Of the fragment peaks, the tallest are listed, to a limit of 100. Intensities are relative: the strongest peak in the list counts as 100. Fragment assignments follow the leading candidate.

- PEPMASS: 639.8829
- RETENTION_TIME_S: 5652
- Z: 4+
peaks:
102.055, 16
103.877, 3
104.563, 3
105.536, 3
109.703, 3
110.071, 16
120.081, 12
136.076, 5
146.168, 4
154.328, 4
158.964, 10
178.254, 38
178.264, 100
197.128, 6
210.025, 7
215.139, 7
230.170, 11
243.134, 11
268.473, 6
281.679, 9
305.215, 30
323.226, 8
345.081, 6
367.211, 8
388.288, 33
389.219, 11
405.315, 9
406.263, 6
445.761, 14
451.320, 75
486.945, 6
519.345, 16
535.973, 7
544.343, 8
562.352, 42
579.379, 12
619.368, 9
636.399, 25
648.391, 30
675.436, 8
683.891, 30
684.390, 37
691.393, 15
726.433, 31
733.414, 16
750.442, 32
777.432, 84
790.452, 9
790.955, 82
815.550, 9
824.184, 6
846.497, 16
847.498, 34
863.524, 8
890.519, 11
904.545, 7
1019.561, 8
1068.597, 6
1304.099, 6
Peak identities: {"b_4": 777.432, "b_8^2": 790.955, "y_1": 451.320, "y_2-NH3": 562.352, "b_9^2": 847.498, "y_4": 750.442, "b_7^2": 726.433, "tag ion": 305.215, "b_3": 648.391, "y_3": 636.399, "E immonium": 102.055, "y_4-NH3": 733.414, "b_2": 519.345, "y_5-NH3": 846.497, "int(EK(tmtpro)E)": 691.393, "y_2": 579.379, "b_5": 890.519, "int(IE)": 243.134, "y_2-NH3^2": 281.679, "y_3-NH3": 619.368, "y_4-NH3^2": 367.211, "int(LEK(tmtpro))": 675.436, "y_5": 863.524, "b_6": 1019.561, "int(IE-CO)": 215.139, "b_1": 406.263}
Peptide candidates: {"(tmtpro)-TIEELEK(tmtpro)ELLNGQK(tmtpro)": "near certain, 99%"}
Modified residues: a TMTpro tag on the N-terminus, a TMTpro tag on K7 and a TMTpro tag on K14
Chemical formula: C95[13C]21H197N21[15N]6O35
Calculated monoisotopic mass: 2555.4992 Da
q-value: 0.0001
Organism: Mus musculus
Observed mass: 2555.502 Da
Order not fixed by the main ion series: none

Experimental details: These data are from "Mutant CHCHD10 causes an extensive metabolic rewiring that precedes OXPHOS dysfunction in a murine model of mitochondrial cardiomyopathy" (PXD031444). The sample analysed here came from Mus musculus. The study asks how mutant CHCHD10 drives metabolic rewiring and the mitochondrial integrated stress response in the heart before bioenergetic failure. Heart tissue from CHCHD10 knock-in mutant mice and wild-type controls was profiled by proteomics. Sample conditions: material: heart. Enzymatic digestion was performed using trypsin. Which instrument and fragmentation? Orbitrap Fusion Lumos and HCD.